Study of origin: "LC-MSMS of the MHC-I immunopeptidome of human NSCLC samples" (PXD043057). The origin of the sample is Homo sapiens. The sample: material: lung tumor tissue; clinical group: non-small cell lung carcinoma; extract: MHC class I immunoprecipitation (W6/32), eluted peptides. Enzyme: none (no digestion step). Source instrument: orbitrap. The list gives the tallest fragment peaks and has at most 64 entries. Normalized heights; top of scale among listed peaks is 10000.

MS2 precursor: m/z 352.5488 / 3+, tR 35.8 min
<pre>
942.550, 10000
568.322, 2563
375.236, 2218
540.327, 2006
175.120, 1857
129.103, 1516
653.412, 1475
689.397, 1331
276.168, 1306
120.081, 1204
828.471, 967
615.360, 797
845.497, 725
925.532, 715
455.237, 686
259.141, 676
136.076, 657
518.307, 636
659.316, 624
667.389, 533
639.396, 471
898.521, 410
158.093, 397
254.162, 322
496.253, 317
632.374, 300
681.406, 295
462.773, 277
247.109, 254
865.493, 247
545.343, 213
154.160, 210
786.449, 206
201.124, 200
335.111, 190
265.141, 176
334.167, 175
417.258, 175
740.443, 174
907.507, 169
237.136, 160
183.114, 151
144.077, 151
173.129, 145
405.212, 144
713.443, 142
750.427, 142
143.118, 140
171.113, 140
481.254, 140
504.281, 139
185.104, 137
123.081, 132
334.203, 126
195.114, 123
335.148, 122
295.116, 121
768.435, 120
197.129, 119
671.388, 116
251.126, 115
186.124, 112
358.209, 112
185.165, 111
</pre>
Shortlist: {"LPRGSGIVTR": "99%"}
Observed mass: 1054.625 Da
Fragment assignments:
mz,ion
143.118,int GI-CO
158.093,y1-NH3
171.113,int GI
173.129,int VT-CO
175.120,y1
183.114,int VT-H2O
201.124,int VT
254.162,int PR
259.141,y2-NH3
276.168,y2
358.209,y3-NH3
375.236,y3
455.237,int PRGSG
462.773,y9-H2O++
540.327,a6
545.343,y5
568.322,b6
632.374,y6
653.412,a7
671.388,y7-H2O
681.406,b7
689.397,y7
828.471,y8-NH3
845.497,y8
925.532,y9-NH3
942.550,y9